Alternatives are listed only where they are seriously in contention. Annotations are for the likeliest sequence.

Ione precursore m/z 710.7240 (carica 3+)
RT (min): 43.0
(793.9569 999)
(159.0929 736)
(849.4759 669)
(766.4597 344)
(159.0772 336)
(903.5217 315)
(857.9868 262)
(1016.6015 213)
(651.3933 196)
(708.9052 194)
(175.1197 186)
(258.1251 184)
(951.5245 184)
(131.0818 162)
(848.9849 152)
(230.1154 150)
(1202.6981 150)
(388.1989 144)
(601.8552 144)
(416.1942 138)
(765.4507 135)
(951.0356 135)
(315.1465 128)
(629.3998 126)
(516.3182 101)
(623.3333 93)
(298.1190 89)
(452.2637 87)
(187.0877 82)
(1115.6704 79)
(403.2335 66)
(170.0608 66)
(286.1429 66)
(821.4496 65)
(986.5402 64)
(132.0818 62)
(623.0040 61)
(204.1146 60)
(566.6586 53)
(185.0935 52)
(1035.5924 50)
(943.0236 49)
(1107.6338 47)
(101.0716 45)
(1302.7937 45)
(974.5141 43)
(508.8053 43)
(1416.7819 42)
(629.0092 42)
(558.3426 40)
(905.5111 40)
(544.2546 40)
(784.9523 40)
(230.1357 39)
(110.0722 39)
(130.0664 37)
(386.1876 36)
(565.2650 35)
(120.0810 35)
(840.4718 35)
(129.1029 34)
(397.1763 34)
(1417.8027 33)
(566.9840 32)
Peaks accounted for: y(1) +R = 175.1197, y(3) +LD = 403.2335, y(4) +I = 516.3182, y(5) +L = 629.3998, y(6) +H = 766.4597, y(7) +H = 903.5217, y(7)++ = 452.2637, y(8) +L = 1016.6015, y(8)++ = 508.8053, y(9) +V = 1115.6704, y(9)++ = 558.3426, y(10) +S = 1202.6981, y(10)++ = 601.8552, y(11)++ +V = 651.3933, y(12) +D = 1416.7819, y(12)++ = 708.9052, y(13)++ +L = 765.4507, y(14)++ +G = 793.9569, y(15)++ +Q = 857.9868, y(16)++ +W = 951.0356, y(17)++ +A = 986.5402, b(2) +SA = 159.0772, b(3) +A = 230.1154, b(4) +W = 416.1942, b(5) +Q = 544.2546, y(14)-H2O++ = 784.9523, y(15)-H2O++ = 848.9849, y(15)-NH3++ = 849.4759, a(2) = 131.0818, a(4) = 388.1989, internal AW = 258.1251, internal GLD = 286.1429, internal WQ = 315.1465, imm. Q = 101.0716, imm. H = 110.0722, imm. W = 159.0929
Peptide call: SAAWQGLDVSVLHHLILDR
Match probability: 0.99
PTMs: none
Calculated mass: 2129.1382 Da
Error: +5.6 ppm
Intensity explained: 82%
Bond coverage: 16 of 18
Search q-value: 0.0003
Protein match: Uncharacterized conserved protein, DUF1015 family (SAMN02745219_02445, A0A1M6IWM8)
Cleavage: one end was not made by the enzyme

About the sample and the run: The sample under study is from Desulfofundulus sp. TPOSR. Proteins were digested with trypsin. Spectra were acquired by HCD fragmentation; the instrument was Orbitrap Exploris 480.